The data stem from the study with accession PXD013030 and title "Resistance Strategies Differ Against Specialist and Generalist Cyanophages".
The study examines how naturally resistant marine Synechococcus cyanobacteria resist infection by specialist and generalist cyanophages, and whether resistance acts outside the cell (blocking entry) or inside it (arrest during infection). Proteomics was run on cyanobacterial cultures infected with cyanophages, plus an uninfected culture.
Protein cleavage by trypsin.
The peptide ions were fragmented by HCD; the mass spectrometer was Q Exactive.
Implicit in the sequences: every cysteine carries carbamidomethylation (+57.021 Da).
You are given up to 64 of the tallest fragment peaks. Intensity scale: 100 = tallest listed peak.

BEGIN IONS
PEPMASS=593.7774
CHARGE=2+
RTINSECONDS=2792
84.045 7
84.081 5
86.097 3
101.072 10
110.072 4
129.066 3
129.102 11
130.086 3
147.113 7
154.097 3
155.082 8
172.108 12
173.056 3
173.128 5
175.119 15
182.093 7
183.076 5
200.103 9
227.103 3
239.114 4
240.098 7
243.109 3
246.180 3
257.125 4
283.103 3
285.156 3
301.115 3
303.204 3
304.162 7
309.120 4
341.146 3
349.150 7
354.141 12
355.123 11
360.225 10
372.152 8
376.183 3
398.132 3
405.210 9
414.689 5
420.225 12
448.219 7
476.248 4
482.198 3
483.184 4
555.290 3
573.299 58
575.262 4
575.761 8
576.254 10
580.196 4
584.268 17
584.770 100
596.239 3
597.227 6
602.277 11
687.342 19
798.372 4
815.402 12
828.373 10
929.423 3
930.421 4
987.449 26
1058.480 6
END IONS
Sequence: QAGDQNPATER, probability 0.99
Modified residues: none
Explained intensity: 68%
Backbone bonds with an ion: 10 of 10
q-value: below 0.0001
Annotated peaks: 84.045 -> imm. E-H2O, 101.072 -> a1, 129.066 -> int(AG), 172.108 -> a2, 173.056 -> int(GD), 175.119 -> y1, 182.093 -> b2-H2O, 183.076 -> b2-NH3, 200.103 -> b2, 239.114 -> b3-H2O, 240.098 -> b3-NH3, 243.109 -> int(QN), 257.125 -> b3, 301.115 -> int(GDQ), 304.162 -> y2, 354.141 -> b4-H2O, 355.123 -> b4-NH3, 372.152 -> b4, 405.210 -> y3, 476.248 -> y4, 482.198 -> b5-H2O, 483.184 -> b5-NH3, 555.290 -> y5-H2O, 573.299 -> y5, 584.770 -> prec-H2O^2+, 596.239 -> b6-H2O, 597.227 -> b6-NH3, 687.342 -> y6, 798.372 -> y7-NH3, 815.402 -> y7, 930.421 -> y8, 987.449 -> y9, 1058.480 -> y10